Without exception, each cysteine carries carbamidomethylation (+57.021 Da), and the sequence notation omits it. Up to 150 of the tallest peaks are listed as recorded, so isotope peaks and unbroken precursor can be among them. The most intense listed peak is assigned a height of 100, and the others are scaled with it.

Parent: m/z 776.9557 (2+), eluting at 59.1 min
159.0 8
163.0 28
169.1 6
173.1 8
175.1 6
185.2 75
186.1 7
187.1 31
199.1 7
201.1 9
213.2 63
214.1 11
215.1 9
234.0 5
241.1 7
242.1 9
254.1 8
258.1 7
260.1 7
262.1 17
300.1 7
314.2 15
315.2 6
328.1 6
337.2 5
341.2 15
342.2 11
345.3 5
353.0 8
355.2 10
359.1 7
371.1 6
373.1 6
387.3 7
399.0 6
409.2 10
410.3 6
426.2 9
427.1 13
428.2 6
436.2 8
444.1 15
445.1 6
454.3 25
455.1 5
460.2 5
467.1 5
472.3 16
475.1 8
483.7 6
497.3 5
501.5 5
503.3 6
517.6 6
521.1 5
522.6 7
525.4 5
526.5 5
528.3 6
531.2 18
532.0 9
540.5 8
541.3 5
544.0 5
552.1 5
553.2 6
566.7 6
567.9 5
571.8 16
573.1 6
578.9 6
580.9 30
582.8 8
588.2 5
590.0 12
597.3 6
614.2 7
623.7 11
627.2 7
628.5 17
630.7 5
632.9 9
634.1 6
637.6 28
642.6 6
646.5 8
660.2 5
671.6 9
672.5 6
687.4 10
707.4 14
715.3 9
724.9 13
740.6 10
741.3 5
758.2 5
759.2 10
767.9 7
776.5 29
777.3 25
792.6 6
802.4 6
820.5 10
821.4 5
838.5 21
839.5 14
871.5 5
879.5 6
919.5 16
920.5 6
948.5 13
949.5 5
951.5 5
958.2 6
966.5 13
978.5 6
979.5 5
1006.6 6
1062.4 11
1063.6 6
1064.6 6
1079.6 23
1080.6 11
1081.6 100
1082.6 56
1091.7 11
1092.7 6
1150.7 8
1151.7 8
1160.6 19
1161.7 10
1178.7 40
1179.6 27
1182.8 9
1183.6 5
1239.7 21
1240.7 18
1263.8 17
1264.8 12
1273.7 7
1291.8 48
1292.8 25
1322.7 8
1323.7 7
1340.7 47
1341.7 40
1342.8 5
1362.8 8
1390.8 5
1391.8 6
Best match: VLTGTPLRPGVSIVSG, almost certain
Monoisotopic mass: 1551.8984 Da
Mass error: -1.0 ppm
Explained intensity: 46%
Bond coverage: 10 of 15
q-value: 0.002
Measured neutral mass: 1551.897 Da
Specificity: one end was not made by the enzyme
What each peak is: 1081.6 = y11, 185.2 = a2, 213.2 = b2, 1082.6 = y11 M+1, 1291.8 = b13, 1340.7 = y14, 1341.7 = y14 M+1, 1178.7 = b12, 163.0 = y2, 1179.6 = b12 M+1, 454.3 = b5-H2O, 1292.8 = b13 M+1, 1239.7 = y13, 838.5 = b8, 1160.6 = b12-H2O, 1240.7 = y13 M+1, 262.1 = y3, 472.3 = b5, 314.2 = b3, 839.5 = b8 M+1, 590.0 = b12^2+, 1091.7 = b11, 1161.7 = b12-H2O M+1, 820.5 = b8-H2O, 715.3 = y8, 1182.8 = y12, 1322.7 = y14-H2O, 1362.8 = a14, 1150.7 = a12, 1273.7 = b13-H2O, 1064.6 = y11-NH3, 1092.7 = b11 M+1, 1183.6 = y12 M+1, 455.1 = b5-H2O M+1, 1390.8 = b14, 871.5 = y9

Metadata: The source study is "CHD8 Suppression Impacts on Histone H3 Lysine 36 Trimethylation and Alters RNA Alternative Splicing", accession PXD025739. organism=Homo sapiens. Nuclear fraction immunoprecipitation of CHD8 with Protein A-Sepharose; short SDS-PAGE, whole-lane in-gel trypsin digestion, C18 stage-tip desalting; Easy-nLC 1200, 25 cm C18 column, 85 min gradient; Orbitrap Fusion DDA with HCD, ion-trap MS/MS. The sample: strain: iPSC-derived neural progenitor line GM8330-8; material: nuclear fraction; treatment: CHD8 immunoprecipitation (antibody NB100-60417, N-terminal); extract: co-immunoprecipitate, in-gel trypsin digest. Protein digestion was performed with trypsin. Fragmentation by HCD; spectra measured on Orbitrap Fusion. MS2 resolution: low (0.5 m/z tolerance).